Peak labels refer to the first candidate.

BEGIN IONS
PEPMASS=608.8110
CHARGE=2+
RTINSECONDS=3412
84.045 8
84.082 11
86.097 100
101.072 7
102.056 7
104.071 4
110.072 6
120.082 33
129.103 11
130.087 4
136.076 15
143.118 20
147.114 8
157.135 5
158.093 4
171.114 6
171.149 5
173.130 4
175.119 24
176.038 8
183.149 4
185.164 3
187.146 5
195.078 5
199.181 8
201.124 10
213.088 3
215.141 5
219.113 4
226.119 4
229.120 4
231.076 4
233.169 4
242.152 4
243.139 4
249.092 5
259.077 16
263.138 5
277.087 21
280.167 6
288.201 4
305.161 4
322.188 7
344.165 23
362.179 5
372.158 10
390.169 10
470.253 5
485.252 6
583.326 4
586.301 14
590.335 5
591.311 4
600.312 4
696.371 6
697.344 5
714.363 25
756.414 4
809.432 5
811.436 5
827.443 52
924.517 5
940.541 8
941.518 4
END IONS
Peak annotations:
ion	m/z
immonium Q-NH3	84.045
immonium L/I	86.097
immonium Q	101.072
immonium F	120.082
immonium Y	136.076
y1-NH3	158.093
y1	175.119
b1	176.038
internal-TI-CO	187.146
b2-CH4SO	213.088
internal-TI	215.141
internal-LQ	242.152
a2	249.092
b2-H2O	259.077
b2	277.087
y2-NH3	305.161
y2	322.188
a3	362.179
b3-H2O	372.158
b3	390.169
y3	485.252
y4	586.301
y5	714.363
y6-H2O	809.432
y6	827.443
Suggested sequence: (fo)-M(ox)TILQTYFR
Estimated confidence: 0.90
PTMs: formylation on the N-terminus and oxidation on M1
Calculated monoisotopic mass: 1215.5958 Da
Precursor mass error: +9.6 ppm
Backbone bonds with an ion: 8 of 8
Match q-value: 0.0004
Protein match: V-type proton ATPase subunit G 1 (ATP6V1G1, O75348)
Residues: 81-89
Stretches of unproven order: none

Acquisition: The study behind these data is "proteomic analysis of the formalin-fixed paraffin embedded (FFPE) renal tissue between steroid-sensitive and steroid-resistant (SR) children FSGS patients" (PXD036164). Sampled organism(s): Homo sapiens. Recorded for this sample: material: kidney biopsy, formalin-fixed paraffin-embedded; clinical group: focal segmental glomerulosclerosis (children). Digestion of the proteins employed trypsin. Mass spectrometer: Q Exactive HF. Fragmentation method: HCD.